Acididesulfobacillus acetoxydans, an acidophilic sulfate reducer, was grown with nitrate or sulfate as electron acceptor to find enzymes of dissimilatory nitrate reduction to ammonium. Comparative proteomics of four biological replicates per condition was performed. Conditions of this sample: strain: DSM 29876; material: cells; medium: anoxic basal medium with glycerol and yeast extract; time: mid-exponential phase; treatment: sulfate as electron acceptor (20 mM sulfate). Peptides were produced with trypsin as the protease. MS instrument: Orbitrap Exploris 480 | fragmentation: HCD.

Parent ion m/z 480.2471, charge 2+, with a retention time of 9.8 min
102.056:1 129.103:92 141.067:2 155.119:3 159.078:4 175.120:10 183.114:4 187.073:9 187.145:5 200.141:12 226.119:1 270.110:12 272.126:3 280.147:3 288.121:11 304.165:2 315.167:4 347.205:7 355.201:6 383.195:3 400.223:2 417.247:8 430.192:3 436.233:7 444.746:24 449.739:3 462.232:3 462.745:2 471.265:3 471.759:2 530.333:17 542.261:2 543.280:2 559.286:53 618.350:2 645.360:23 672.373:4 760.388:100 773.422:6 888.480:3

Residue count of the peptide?
Number of residues: 9.

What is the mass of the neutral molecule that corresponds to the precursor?
It comes to 958.480 Da, via (m/z − 1.00728) × 2.

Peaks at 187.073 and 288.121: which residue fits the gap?
The gap amounts to 101.048; the matching residue is threonine (T) at residue mass 101.048.

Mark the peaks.
175.120 = y1+, 347.205 = y3+, 462.232 = y4+, 559.286 = y5+, 280.147 = y5++, 672.373 = y6+, 773.422 = y7+, 187.073 = b2+, 288.121 = b3+, 542.261 = y5-NH3+, 270.110 = b3-H2O+, 383.195 = b4-H2O+, 159.078 = a2+, 102.056 = imm E

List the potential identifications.
GETIPDTAR
Certainty: 0.99
Further peaks fit a co-eluting peptide: AKDDILER (2+, m/z 480.27): 200.141 = b2+, 304.165 = y2+, 315.167 = b3+, 417.247 = y3+, 430.192 = b4+, 530.333 = y4+, 543.280 = b5+, 645.360 = y5+, 760.388 = y6+, 888.480 = y7+